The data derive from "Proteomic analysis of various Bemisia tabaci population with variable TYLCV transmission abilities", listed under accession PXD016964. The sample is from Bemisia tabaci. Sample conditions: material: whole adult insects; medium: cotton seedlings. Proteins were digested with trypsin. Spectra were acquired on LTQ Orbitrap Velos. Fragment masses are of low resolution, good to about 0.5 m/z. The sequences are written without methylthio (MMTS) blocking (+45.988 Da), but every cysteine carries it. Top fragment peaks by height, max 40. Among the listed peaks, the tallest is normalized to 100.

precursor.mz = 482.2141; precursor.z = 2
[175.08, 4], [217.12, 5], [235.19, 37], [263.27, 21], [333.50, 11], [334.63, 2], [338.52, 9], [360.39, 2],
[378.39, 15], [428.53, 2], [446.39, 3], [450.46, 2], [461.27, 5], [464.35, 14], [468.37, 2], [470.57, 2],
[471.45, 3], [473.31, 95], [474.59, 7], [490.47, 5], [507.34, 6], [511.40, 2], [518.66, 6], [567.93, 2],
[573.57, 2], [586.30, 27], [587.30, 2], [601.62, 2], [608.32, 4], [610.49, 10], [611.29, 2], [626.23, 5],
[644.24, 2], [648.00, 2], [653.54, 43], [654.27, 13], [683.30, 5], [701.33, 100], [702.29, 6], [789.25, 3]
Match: DFDTFYR
Estimated confidence: good
Competing matches: none in contention
Modified residues: none
Mass error: +0.3 ppm
Cleavages seen: 4 of 6
Precursor neutral mass: 962.414 Da
Order taken from the database: D1-F2, T4-F5
Labelled peaks: y_5 = 701.33 | prec-18(2+) = 473.31 | a_2 = 235.19 | y_4 = 586.30 | b_2 = 263.27 | y_5 M+1 = 702.29 | y_5-18 = 683.30 | b_4-18 = 461.27 | b_5 = 626.23 | b_5-18 = 608.32 | y_1 = 175.08 | b_6 = 789.25 | y_4 M+1 = 587.30